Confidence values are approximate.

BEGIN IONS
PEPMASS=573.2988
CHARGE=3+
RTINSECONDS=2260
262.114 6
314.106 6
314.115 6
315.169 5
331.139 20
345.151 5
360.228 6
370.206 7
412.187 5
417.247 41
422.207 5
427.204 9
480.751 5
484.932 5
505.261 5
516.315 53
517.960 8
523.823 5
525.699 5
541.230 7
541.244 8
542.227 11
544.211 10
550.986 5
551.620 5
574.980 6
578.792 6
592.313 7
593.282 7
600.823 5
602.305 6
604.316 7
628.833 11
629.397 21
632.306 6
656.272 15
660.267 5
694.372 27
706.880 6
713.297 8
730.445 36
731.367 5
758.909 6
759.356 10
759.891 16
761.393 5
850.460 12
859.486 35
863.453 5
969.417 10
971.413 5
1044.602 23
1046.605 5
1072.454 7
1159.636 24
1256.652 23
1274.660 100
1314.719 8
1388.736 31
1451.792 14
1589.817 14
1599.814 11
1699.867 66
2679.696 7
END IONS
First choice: QAMIDDGKETIVGVNK
Estimated confidence: 0.99
PTMs: none
Chemical formula: C72H124N20O26S
Calculated monoisotopic mass: 1716.8716 Da
Error: +1.7 ppm
Intensity explained: 62%
Bonds covered: 12 of 15
Measured neutral mass: 1716.875 Da
What each peak is: y12 (1274.660), y5 (516.315), y4 (417.247), y7 (730.445), y8 (859.486), y13 2+ (694.372), y11 (1159.636), y12-H2O (1256.652), y10 (1044.602), y6 (629.397), b3 (331.139), y14 2+ (759.891), b6-H2O (656.272), y15 (1589.817), y12-H2O 2+ (628.833), b5-NH3 (542.227), b4-NH3 (427.204), b7-H2O (713.297), b5-H2O (541.244), b10-NH3 (1072.454), b11-NH3 2+ (593.282), internal VGVN (370.206), y3 (360.228), b3-NH3 (314.115), internal GKE (315.169), b9-NH3 (971.413)

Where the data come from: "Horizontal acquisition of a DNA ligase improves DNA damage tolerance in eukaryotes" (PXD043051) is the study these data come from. Biological source: Adineta vaga. Experimental condition: material: whole animal soluble protein extract. The proteins underwent trypsin digestion. Analysis was carried out on timsTOF Pro.